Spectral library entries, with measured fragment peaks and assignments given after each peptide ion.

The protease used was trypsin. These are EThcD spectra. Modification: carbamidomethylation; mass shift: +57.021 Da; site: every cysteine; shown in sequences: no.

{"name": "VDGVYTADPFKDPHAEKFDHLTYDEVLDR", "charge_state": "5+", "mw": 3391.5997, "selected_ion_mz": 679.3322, "peaks": {"178.317": 999, "178.323": 176, "371.192": [134, "b4"], "499.298": 130, "529.297": 148, "615.321": [181, "z5"], "654.808": [402, "b12²⁺"], "657.981": [122, "z16³⁺"], "658.316": [189, "z16³⁺ isotope"], "673.998": 364, "674.367": 440, "674.693": 178, "675.924": [409, "prec-NH3⁵⁺"], "676.124": [324, "prec-NH3⁵⁺ isotope"], "676.326": [405, "prec-NH3⁵⁺ 2nd isotope"], "676.724": 175, "695.671": [412, "y17³⁺"], "696.005": [915, "y17³⁺ isotope"], "714.011": 221, "723.365": [377, "c7"], "756.862": 189, "758.370": 151, "763.030": [312, "c20³⁺"], "771.371": [161, "z19³⁺"], "780.376": [365, "c14²⁺"], "795.630": 156, "795.882": 121, "800.724": [207, "c21³⁺"], "815.895": [134, "c15²⁺"], "816.398": 269, "817.898": [148, "z13²⁺"], "820.635": 191, "834.150": 141, "874.477": 160, "876.425": 152, "880.416": [186, "c16²⁺"], "882.417": [169, "z14²⁺"], "888.760": [234, "c23³⁺"], "891.090": [152, "z22³⁺"], "905.115": 187, "912.767": 146, "917.937": [276, "z15²⁺"], "927.102": [292, "c24³⁺"], "948.451": [233, "z24³⁺"], "970.116": [234, "c25³⁺"], "988.543": 188, "1003.137": [324, "c26³⁺"], "1012.038": 553, "1017.998": [198, "c18²⁺"], "1020.046": 238, "1020.551": 611, "1035.824": [145, "z26³⁺"], "1055.168": 265, "1055.838": 139, "1079.176": [270, "c28³⁺"], "1079.510": [597, "c28³⁺ isotope"], "1093.509": 203, "1107.542": [246, "z9"], "1210.602": [144, "c11"], "1357.677": 130, "1358.741": 156, "1359.679": 254, "1359.773": 251, "1505.706": 126}}
Match confidence: strong

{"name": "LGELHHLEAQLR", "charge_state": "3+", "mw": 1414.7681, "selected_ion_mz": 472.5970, "peaks": {"178.314": 200, "178.321": 365, "229.129": 246, "278.676": 134, "300.155": [138, "b3"], "314.207": 220, "317.182": [290, "c3"], "342.213": 113, "357.170": 239, "360.192": 115, "388.187": 369, "406.712": 123, "413.240": [116, "b4"], "427.292": 112, "430.206": 166, "430.266": [427, "c4"], "463.724": 107, "464.225": 108, "465.912": 113, "485.229": 148, "487.299": [158, "y4"], "541.310": 99, "556.345": 839, "567.325": [813, "c5"], "585.823": 586, "587.299": 156, "588.263": 166, "600.322": [545, "z5"], "602.326": 154, "614.271": 199, "615.329": [999, "z10²⁺"], "623.994": 94, "624.329": 138, "629.331": 122, "629.668": 214, "643.839": [164, "z11²⁺"], "644.809": 94, "658.353": 106, "670.346": 107, "672.358": 117, "678.856": 250, "713.407": [501, "z6"], "784.376": 143, "803.444": 145, "817.468": [728, "c7"], "850.465": [803, "z7"], "866.484": [97, "y7"], "931.411": 105, "932.488": 159, "944.533": 243, "945.006": 105, "946.511": [588, "c8"], "987.523": [585, "z8"], "1001.490": 104, "1003.542": [154, "y8"], "1017.546": [251, "c9"], "1060.454": 254, "1060.547": 246, "1100.607": [498, "z9"], "1145.605": [322, "c10"], "1230.657": [289, "z10+H"], "1256.648": 136, "1258.688": [666, "c11"], "1357.731": 209}}
Match confidence: very strong